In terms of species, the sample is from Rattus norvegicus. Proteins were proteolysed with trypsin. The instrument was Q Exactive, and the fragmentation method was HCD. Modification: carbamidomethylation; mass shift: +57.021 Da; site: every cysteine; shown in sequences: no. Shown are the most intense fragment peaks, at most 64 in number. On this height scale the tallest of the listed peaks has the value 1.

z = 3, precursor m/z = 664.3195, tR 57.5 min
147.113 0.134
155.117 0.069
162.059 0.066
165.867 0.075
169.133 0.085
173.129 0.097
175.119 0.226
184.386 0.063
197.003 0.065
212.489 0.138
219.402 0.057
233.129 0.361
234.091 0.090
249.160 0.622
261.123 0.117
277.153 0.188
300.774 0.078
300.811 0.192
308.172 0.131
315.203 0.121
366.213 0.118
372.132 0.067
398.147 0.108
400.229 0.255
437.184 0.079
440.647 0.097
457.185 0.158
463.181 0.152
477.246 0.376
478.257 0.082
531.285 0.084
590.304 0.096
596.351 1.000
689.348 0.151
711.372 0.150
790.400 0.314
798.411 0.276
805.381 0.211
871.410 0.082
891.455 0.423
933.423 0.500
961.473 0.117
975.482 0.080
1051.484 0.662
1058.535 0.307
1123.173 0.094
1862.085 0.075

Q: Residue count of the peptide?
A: Number of residues: 18.

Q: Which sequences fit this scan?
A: M(ox)TAHPPPGQPYSDPVPQR
Certainty: 0.99

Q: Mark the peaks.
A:
- y1, 175.119
- y3, 400.229
- b4, 457.185
- internal PYSD, 463.181
- internal PPPGQ, 477.246
- y5, 596.351
- y6, 711.372
- y7, 798.411
- b9, 933.423
- y8, 961.473
- y9, 1058.535

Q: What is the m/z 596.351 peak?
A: m/z 596.351, ion y5, the last 5 residues (PVPQR), charge 1+.